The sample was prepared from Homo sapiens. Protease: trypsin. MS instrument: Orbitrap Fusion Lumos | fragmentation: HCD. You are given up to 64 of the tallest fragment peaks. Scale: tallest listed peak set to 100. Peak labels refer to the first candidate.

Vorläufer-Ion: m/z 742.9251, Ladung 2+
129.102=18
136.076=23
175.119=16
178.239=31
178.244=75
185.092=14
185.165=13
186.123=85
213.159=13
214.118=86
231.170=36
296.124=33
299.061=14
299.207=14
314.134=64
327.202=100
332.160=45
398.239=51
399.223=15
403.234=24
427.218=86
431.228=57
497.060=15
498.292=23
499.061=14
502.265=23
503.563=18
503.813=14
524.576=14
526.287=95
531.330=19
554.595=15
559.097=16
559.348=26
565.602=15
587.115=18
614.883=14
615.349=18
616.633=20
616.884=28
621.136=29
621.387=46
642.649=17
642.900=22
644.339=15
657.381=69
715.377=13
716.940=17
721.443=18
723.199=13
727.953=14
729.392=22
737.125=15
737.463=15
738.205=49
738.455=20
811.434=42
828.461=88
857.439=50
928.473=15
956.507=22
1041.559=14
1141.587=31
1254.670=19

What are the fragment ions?
- y2, 231.170
- y6, 657.381
- b2, 214.118
- b3, 327.202
- b4, 398.239
- b7, 729.392
- b8, 828.461
- b11, 1141.587
- b12, 1254.670
- y2-H2O, 213.159
- b8-NH3, 811.434
- a2, 186.123
- a3, 299.207
- internal PSE-H2O, 296.124
- internal PSE, 314.134
- internal APY, 332.160
- internal PSEL, 427.218
- internal PYAV, 431.228
- internal PSELV, 526.287
- immonium Y, 136.076

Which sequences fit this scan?
NVLAPYAVPSELVL - 0.90

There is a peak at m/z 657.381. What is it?
m/z 657.381 is due to y6, that is, the last 6 residues (PSELVL), charge 1+.

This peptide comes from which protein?
Malonate--CoA ligase ACSF3, mitochondrial (ACSF3, Q4G176), residues 539 to 552.